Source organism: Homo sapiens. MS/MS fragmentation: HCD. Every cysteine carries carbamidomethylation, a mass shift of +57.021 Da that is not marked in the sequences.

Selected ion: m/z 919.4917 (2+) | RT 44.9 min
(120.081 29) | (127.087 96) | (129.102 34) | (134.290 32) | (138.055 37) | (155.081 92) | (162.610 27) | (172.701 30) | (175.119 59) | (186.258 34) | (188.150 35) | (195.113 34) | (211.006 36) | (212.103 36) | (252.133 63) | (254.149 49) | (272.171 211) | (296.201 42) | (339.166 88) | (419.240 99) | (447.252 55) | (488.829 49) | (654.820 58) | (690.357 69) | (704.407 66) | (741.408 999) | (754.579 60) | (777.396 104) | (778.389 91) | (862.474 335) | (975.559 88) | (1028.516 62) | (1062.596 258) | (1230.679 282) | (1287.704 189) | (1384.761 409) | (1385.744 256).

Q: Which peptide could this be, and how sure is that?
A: EGLGPPGPASLGTTALFPR - secure

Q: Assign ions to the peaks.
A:
120.08 F immonium
127.09 internal GP-CO
155.08 internal GP
175.12 y1
195.11 internal PP
252.13 internal GPP
272.17 y2
339.17 b4-H2O
419.24 y3
704.41 y6
741.41 y15++
862.47 y8
975.56 y9
1062.60 y10
1230.68 y12
1287.70 y13
1384.76 y14